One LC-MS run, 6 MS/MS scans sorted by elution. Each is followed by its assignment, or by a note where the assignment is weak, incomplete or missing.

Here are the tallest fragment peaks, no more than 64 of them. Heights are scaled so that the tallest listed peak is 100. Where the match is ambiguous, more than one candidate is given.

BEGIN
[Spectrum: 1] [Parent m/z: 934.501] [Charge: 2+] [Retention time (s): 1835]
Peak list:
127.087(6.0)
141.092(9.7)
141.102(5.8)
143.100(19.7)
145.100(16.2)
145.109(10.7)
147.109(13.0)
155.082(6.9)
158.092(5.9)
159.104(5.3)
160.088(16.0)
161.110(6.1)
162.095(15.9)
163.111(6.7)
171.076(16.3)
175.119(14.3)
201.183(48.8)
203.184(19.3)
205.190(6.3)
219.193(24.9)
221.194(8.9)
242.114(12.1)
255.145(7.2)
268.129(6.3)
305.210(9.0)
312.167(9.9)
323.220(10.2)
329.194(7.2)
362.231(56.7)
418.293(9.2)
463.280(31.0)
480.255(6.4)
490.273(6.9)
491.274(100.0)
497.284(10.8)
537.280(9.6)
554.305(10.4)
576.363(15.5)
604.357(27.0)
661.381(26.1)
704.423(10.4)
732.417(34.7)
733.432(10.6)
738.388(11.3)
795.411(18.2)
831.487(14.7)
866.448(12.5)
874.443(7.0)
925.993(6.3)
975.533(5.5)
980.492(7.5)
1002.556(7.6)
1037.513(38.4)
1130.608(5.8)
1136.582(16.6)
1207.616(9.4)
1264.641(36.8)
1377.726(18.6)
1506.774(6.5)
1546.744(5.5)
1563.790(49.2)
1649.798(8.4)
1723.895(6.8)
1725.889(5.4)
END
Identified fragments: 175.119 [y(1) +R], 329.194 [y(3) +GP], 497.284 [y(5) +PA], 554.305 [y(6) +G], 738.388 [y(8) +P(ox)A], 795.411 [y(9) +G], 866.448 [y(10) +A], 980.492 [y(11) +N], 1037.513 [y(12) +G], 1136.582 [y(13) +V], 1207.616 [y(14) +A], 1264.641 [y(15) +G], 1377.726 [y(16) +I], 1506.774 [y(17) +E], 362.231 [b(1) +(itraq8)-G], 491.274 [b(2) +E], 604.357 [b(3) +I], 661.381 [b(4) +G], 732.417 [b(5) +A], 831.487 [b(6) +V], 1002.556 [b(8) +GN], 1130.608 [b(10) +AG], 158.092 [y(1)-NH3], 255.145 [y(2)-NH3], 312.167 [y(3)-NH3], 480.255 [y(5)-NH3], 537.280 [y(6)-NH3], 463.280 [a(2)], 576.363 [a(3)], 704.423 [a(5)], 925.993 [precursor-NH3^2], 127.087 [GP-CO internal], 155.082 [GP internal], 171.076 [GP(ox) internal], 242.114 [AGP(ox) internal]
Peptide: (itraq8)-GEIGAVGNAGP(ox)AGPAGPR [fair, 75%]

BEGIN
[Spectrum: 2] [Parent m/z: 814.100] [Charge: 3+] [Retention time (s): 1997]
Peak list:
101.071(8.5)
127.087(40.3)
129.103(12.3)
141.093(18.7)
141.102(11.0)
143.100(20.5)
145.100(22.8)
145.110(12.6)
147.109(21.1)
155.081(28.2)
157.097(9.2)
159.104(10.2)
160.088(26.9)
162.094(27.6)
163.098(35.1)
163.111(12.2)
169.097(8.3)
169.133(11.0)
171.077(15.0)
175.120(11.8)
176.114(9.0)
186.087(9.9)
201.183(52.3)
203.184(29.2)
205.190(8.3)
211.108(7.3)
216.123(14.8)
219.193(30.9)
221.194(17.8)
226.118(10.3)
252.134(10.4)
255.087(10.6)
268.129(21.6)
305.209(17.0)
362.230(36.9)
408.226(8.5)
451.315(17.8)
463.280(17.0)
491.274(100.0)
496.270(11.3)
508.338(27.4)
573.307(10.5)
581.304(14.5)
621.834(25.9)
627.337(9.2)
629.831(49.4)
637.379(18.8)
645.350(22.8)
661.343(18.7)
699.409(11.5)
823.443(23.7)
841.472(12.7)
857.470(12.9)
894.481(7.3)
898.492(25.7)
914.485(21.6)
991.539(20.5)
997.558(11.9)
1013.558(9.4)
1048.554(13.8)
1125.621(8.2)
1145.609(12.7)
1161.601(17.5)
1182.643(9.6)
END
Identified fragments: 451.315 [y(1) +K(itraq8)], 508.338 [y(2) +G], 637.379 [y(3) +E], 823.443 [y(5) +GE], 894.481 [y(6) +A], 991.539 [y(7) +P], 496.270 [y(7)^2], 1048.554 [y(8) +G], 1161.601 [y(9) +P(ox)], 581.304 [y(9)^2], 629.831 [y(10)^2 +P], 362.230 [b(1) +(itraq8)-G], 491.274 [b(2) +E], 645.350 [b(4) +PG], 841.472 [b(6) +PV], 898.492 [b(7) +G], 997.558 [b(8) +V], 1125.621 [b(9) +Q], 1182.643 [b(10) +G], 627.337 [b(4)-H2O], 463.280 [a(2)], 226.118 [GPA internal], 252.134 [PGP internal], 268.129 [GPP(ox) internal], 408.226 [PGPVG internal], 101.071 [imm. Q], 305.209 [intact tag]
Peptide: (itraq8)-GEPGPVGVQGPP(ox)GPAGEEGK(itraq8) [fair, 70%] / (itraq8)-GEPGPVGVQGP(ox)PGPAGEEGK(itraq8) [speculative, 5%]

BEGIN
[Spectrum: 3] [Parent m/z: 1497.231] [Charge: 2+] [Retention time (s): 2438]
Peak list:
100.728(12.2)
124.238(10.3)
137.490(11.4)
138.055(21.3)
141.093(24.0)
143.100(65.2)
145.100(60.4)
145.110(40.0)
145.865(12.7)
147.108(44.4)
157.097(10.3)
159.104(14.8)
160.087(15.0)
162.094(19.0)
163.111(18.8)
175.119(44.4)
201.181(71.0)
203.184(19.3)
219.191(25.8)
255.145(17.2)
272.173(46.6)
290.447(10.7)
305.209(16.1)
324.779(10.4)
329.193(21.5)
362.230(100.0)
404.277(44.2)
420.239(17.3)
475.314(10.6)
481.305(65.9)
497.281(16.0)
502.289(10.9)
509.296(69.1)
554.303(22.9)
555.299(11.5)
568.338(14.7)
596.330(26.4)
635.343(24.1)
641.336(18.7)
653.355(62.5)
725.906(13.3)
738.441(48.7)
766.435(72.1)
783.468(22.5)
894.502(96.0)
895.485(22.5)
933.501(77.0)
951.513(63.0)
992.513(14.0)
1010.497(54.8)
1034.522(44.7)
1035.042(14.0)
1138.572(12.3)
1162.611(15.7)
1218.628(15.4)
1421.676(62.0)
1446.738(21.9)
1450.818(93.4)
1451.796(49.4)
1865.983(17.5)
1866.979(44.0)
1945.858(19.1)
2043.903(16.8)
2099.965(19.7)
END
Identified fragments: 175.119 [y(1) +R], 272.173 [y(2) +P], 329.193 [y(3) +G], 497.281 [y(5) +PA], 554.303 [y(6) +G], 641.336 [y(7) +S], 1010.497 [y(12)], 1138.572 [y(13) +Q], 1421.676 [y(16) +PGE], 2099.965 [y(24)], 362.230 [b(1) +(itraq8)-G], 509.296 [b(2) +F], 596.330 [b(3) +S], 653.355 [b(4) +G], 766.435 [b(5) +L], 894.502 [b(6) +Q], 951.513 [b(7) +G], 1218.628 [b(10) +PP(ox)G], 255.145 [y(2)-NH3], 635.343 [b(4)-H2O], 933.501 [b(7)-H2O], 481.305 [a(2)], 568.338 [a(3)], 738.441 [a(5)]
Peptide: (itraq8)-GFSGLQGPP(ox)GPP(ox)GSPGEQGPSGASGPAGPR [tentative, 60%]

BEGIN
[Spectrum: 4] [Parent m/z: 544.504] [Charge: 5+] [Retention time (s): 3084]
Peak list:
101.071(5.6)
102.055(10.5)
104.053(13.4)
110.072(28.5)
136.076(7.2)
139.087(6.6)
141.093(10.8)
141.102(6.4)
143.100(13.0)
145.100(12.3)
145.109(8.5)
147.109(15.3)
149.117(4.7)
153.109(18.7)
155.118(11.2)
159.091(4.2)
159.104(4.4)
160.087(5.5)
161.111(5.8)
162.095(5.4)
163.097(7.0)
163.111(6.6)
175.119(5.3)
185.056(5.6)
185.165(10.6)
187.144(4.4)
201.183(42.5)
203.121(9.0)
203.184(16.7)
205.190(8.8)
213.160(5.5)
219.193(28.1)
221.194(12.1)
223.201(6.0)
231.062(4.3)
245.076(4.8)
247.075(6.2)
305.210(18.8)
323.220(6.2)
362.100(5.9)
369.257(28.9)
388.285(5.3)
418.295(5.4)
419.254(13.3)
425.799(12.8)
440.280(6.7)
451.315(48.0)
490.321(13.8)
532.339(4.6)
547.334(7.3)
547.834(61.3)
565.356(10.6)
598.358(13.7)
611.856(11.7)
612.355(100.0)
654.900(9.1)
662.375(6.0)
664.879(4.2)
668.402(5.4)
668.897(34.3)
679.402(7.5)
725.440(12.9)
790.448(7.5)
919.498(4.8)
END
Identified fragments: 451.315 [y(1) +K(itraq8)], 565.356 [y(2) +N], 679.402 [y(3) +N], 369.257 [b(1)^2 +(itraq8)-K(itraq8)], 425.799 [b(2)^2 +L], 490.321 [b(3)^2 +E], 547.834 [b(4)^2 +D], 612.355 [b(5)^2 +E], 668.897 [b(6)^2 +I], 725.440 [b(7)^2 +L], 662.375 [y(3)-NH3], 185.165 [LV-CO internal], 213.160 [LV internal], 231.062 [DD internal], 245.076 [ED internal], 247.075 [MD internal], 362.100 [MDD internal], 101.071 [imm. Q], 102.055 [imm. E], 104.053 [imm. M], 305.210 [intact tag]
Peptide: (itraq8)-K(itraq8)LEDEILVMDDQNNK(itraq8) picked at isotope +2 [firm, 98%]
PTMs: an iTRAQ 8-plex tag on the N-terminus, an iTRAQ 8-plex tag on K1 and an iTRAQ 8-plex tag on K15; Molecular formula: C96[13C]21H198N29[15N]3O38S; Organism: Homo sapiens; Residues whose order the peaks leave open: V8-Q12

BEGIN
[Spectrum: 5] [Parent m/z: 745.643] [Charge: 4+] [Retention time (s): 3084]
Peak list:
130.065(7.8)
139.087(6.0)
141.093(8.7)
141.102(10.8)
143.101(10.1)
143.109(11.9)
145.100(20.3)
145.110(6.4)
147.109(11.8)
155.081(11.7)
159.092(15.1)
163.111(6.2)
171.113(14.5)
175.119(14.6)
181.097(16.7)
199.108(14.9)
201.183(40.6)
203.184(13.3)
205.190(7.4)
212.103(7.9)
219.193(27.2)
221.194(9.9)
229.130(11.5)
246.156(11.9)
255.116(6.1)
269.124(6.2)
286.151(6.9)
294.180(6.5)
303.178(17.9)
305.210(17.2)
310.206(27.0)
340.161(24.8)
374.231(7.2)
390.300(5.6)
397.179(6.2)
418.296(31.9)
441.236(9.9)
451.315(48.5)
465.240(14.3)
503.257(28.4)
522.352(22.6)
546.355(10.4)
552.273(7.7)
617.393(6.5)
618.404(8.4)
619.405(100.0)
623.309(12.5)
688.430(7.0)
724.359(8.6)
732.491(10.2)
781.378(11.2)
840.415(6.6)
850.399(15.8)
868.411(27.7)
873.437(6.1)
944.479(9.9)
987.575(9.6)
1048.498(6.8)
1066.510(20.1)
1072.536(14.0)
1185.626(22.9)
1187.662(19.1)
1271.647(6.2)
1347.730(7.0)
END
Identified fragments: 451.315 [y(1) +K(itraq8)], 522.352 [y(2) +A], 619.405 [y(3) +P], 310.206 [y(3)^2], 732.491 [y(4) +L], 465.240 [b(1) +(itraq8)-C(cam)], 552.273 [b(2) +S], 623.309 [b(3) +A], 724.359 [b(4) +T], 781.378 [b(5) +G], 868.411 [b(6) +S], 1066.510 [b(8) +PT], 850.399 [b(6)-H2O], 1048.498 [b(8)-H2O], 840.415 [a(6)], 212.103 [GGP internal], 269.124 [GGPG internal], 340.161 [PGGQ internal], 159.092 [imm. W], 305.210 [intact tag]
Peptide: (itraq8)-C(cam)SATGSPTPTLEWTGGPGGQLPAK(itraq8) picked at isotope +1 [good, 90%]
PTMs: an iTRAQ 8-plex tag on the N-terminus, carbamidomethylation on C1 and an iTRAQ 8-plex tag on K24; Molecular formula: C116[13C]14H208N34[15N]2O41S; Organism: Homo sapiens; Residues whose order the peaks leave open: P7-T8, P9-Q20

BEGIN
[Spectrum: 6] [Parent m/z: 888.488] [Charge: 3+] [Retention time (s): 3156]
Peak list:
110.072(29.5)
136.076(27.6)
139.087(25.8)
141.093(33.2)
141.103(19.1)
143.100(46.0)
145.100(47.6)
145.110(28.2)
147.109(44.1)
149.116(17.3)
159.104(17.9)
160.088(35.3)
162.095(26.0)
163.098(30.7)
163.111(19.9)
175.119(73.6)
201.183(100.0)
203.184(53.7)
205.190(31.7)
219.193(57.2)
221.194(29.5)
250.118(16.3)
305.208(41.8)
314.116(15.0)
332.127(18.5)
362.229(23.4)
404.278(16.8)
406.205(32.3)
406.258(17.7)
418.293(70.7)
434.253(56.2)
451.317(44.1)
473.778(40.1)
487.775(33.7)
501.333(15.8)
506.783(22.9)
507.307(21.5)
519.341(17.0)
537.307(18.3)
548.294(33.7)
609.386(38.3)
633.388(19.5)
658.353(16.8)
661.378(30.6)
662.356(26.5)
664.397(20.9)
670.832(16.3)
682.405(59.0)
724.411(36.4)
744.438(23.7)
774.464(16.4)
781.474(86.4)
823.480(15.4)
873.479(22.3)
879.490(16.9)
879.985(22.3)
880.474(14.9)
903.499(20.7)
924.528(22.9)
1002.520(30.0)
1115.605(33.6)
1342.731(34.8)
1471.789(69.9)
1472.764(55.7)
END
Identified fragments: 451.317 [y(1) +K(itraq8)], 609.386 [y(3) +GT], 724.411 [y(4) +D], 823.480 [y(5) +V], 924.528 [y(6) +T], 418.293 [b(1) +(itraq8)-I], 519.341 [b(2) +T], 682.405 [b(3) +Y], 781.474 [b(4) +V], 501.333 [b(2)-H2O], 664.397 [b(3)-H2O], 314.116 [PSM(ox)-H2O internal], 332.127 [PSM(ox) internal], 136.076 [imm. Y]
Peptide: (itraq8)-ITYVPITGGTPSM(ox)VTVDGTK(itraq8) picked at isotope +2 [tentative, 60%] / (itraq8)-ITYVPITGGTP(ox)SMVTVDGTK(itraq8) picked at isotope +2 [speculative, 15%] / (itraq8)-ITYVP(ox)ITGGTPSMVTVDGTK(itraq8) picked at isotope +2 [speculative, 15%]
Organism: Homo sapiens

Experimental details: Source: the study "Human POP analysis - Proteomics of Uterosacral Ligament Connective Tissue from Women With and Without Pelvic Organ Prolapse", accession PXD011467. The sample derives from Homo sapiens. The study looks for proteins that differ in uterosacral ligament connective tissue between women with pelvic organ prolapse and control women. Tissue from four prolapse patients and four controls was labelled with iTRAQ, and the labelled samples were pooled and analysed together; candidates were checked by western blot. Sample details: material: uterosacral ligament connective tissue. Peptides were produced with trypsin as the protease. These spectra were measured on Q Exactive.